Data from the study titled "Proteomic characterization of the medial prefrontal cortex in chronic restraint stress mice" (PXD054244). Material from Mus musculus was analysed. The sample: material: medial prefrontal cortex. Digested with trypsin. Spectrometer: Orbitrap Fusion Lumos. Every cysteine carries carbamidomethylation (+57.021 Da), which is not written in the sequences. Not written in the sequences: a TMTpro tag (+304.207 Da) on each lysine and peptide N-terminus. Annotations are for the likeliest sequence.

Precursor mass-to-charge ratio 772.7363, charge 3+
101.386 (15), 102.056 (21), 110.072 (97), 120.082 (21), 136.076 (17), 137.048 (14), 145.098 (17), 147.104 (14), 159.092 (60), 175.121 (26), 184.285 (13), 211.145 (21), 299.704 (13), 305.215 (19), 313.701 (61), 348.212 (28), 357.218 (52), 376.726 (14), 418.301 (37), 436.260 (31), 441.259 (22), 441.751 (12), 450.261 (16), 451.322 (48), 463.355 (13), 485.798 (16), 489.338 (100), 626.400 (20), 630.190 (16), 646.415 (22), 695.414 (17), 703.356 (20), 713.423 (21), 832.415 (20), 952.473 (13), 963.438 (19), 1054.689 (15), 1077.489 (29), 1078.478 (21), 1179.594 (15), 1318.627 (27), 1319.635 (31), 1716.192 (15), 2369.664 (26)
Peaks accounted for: [(175.121, "y1 +R"), (703.356, "y5"), (832.415, "y6 +E"), (963.438, "y7 +M"), (1077.489, "y8 +N"), (1318.627, "y10 +LQ"), (418.301, "b1 +L"), (489.338, "b2 +A"), (626.400, "b3 +H"), (313.701, "b3^2+"), (713.423, "b4 +S"), (357.218, "b4^2+"), (450.261, "b5^2+ +W"), (695.414, "b4-H2O"), (348.212, "b4-H2O^2+"), (441.259, "b5-H2O^2+"), (102.056, "imm. E"), (110.072, "imm. H"), (159.092, "imm. W"), (305.215, "tag ion"), (1319.635, "y10 isotope")]
Peptide candidates:
  LAHSWVLQNMENWVER (very strong)
Mods: only the fixed ones
Precursor mass error: +2.8 ppm
Explained intensity: 64%
Backbone bonds with an ion: 11 of 15
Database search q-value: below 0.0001
Source protein: Ubiquitin carboxyl-terminal hydrolase 34 (Usp34, Q6ZQ93)
Protein's organism: Mus musculus
Precursor neutral mass: 2315.187 Da